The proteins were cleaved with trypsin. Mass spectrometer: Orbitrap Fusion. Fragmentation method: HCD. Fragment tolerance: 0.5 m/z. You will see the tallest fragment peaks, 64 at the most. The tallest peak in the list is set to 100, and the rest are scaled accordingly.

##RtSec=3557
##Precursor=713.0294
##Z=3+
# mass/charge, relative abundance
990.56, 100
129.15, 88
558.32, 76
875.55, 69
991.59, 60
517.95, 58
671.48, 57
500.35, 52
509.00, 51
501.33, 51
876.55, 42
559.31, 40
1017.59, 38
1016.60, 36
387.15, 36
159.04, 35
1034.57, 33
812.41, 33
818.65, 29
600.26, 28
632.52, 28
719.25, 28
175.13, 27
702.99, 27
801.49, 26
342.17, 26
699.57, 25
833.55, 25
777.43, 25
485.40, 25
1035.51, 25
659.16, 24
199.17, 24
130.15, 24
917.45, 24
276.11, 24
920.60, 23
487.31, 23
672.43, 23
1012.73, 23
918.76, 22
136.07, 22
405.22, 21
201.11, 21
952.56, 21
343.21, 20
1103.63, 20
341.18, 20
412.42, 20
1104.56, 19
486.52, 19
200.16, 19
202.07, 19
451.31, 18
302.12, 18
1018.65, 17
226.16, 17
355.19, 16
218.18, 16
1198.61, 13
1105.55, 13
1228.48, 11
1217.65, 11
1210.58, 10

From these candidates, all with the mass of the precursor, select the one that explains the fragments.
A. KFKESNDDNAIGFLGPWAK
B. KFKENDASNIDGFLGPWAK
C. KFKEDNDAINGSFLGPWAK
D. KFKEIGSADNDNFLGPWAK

B, namely KFKENDASNIDGFLGPWAK. b and y ions with a match: 7 for A, 14 for B, 6 for C and 7 for D.

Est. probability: 0.99
Peak labels:
m/z 129.15: y(1)-H2O
m/z 159.04: imm(W)
m/z 218.18: y(2)
m/z 276.11: b(2)
m/z 501.33: y(4)
m/z 509.00: b(9)-H2O^2
m/z 517.95: b(9)^2
m/z 558.32: y(5)
m/z 671.48: y(6)
m/z 672.43: y(6) iso1
m/z 801.49: y(7)-NH3
m/z 818.65: y(7)
m/z 833.55: b(7)
m/z 875.55: y(8)
m/z 876.55: y(8) iso1
m/z 920.60: b(8)
m/z 990.56: y(9)
m/z 991.59: y(9) iso1
m/z 1034.57: b(9)
m/z 1035.51: b(9) iso1
m/z 1103.63: y(10)
m/z 1217.65: y(11)